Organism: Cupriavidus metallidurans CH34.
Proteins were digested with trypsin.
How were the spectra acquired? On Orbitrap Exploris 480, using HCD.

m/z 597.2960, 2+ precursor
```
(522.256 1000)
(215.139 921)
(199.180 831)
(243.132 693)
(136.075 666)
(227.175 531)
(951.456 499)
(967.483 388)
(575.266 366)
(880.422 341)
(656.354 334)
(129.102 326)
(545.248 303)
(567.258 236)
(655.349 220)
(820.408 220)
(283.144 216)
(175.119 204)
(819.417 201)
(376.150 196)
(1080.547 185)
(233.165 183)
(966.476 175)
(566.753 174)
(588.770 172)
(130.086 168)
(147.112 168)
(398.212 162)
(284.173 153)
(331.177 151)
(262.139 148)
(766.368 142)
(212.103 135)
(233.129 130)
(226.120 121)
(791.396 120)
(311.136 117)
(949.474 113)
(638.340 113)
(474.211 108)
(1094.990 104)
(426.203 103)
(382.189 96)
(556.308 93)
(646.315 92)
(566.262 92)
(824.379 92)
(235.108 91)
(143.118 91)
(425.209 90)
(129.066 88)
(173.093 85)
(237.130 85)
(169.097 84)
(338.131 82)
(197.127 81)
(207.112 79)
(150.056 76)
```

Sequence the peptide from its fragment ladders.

Taking the precursor at m/z 597.2960 with its charge of 2+, we get a neutral mass of 1192.577 Da.

y series, read from the C-terminus, starting from water plus a proton (19.018):
y1 147.112: +128.094 = K
y2 262.139: +115.027 = D
y3 425.209: +163.070 = Y
y4 522.256: +97.047 = P
y6 766.368: +244.112 = a gap that may be F + P, or L/I + M (this step gives no order)
y(n) 880.422: +114.054 = perhaps N, or G + G
y(n) 951.456: +71.034 = A
Mass difference, last y ion to MH+: 242.13 = a gap that may be E + L/I, or K + N (this step gives no order)

From these steps alone: (242.13 Da)A(114.054 Da)(244.112 Da)PYDK.

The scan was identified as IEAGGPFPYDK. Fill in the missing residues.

242.13: IE, 242.127 by calculation
114.054: GG, 114.043 by calculation
244.112: PF, 244.121 by calculation
The peptide's calculated mass is 1192.576 Da.

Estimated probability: 99%
Peak identities: 129.102 is y1-H2O, 130.086 is y1-NH3, 136.075 is Imm-Y, 147.112 is y1, 212.103 is internal GGP, 215.139 is a2, 243.132 is b2, 262.139 is y2, 376.150 is internal PYD, 425.209 is y3, 522.256 is y4, 766.368 is y6, 880.422 is y8, 951.456 is y9